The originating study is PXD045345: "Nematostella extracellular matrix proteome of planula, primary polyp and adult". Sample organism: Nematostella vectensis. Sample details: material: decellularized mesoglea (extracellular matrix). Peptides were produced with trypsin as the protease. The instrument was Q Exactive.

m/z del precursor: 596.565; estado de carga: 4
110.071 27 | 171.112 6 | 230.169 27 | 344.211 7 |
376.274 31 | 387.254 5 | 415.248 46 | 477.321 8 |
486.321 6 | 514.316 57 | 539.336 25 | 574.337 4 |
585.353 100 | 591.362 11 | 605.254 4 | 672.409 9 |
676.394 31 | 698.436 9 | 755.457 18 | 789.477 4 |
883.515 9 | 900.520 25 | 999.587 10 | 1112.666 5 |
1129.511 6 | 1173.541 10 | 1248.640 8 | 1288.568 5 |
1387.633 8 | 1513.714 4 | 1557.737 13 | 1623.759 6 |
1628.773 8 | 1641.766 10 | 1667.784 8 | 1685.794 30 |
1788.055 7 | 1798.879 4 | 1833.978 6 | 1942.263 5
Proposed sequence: [+229.1629]-NAVAIGAGIVDALGMGDNTK[+229.1629] plus a calcium ion in place of two protons (+37.947 Da), site not determined
Certainty: probable
Protein: Glycerol-3-phosphate dehydrogenase [NAD(+)] (NEMVEDRAFT_v1g211642, A7SFV6)
Position in protein: 210-229
Species: Nematostella vectensis
Measured neutral mass: 2382.231 Da
Peaks accounted for:
int AV: 171.112
tag ion: 230.169
b1: 344.211
y1: 376.274
a2: 387.254
b2: 415.248
y2: 477.321
a3: 486.321
b3: 514.316
y3-NH3: 574.337
b4: 585.353
y3: 591.362
b5: 698.436
b6: 755.457
b8: 883.515
b11: 1248.640
y10: 1288.568
y11: 1387.633
y13: 1557.737
y14: 1628.773
y15-H2O: 1667.784
y15: 1685.794
y16: 1798.879